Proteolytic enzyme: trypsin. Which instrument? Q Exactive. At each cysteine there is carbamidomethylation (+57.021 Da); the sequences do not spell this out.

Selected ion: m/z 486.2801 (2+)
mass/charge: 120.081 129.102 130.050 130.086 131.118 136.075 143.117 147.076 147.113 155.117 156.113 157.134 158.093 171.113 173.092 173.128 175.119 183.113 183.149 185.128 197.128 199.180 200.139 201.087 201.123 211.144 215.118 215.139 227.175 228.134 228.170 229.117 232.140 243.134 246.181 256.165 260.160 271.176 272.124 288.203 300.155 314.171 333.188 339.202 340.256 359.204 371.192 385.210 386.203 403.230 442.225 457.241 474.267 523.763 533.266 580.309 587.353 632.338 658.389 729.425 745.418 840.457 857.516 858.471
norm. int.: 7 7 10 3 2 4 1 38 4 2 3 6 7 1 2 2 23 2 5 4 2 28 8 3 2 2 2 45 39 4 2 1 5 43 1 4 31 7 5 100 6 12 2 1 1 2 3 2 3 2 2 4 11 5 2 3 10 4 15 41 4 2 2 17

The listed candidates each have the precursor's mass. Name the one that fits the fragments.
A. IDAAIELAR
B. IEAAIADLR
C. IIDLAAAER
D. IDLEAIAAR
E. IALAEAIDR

IEAAIADLR, option B. Counting the matched b and y ions gives 5 for A, 11 for B, 3 for C, 3 for D and 5 for E.

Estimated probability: 0.99
Labelled peaks:
288.203: y2
215.139: a2
243.134: b2
729.425: y7
175.119: y1
858.471: y8
658.389: y6
314.171: b3
474.267: y4
587.353: y5
271.176: y2-17
158.093: y1-17
300.155: int. IAD
157.134: int. AI-28
272.124: int. EAA
457.241: y4-17
185.128: int. AI
256.165: int. AAI
201.087: int. EA
386.203: y3-17
371.192: int. AIAD
385.210: b4
403.230: y3
173.092: int. EA-28
201.123: int. DL-28
840.457: y8-18
229.117: int. DL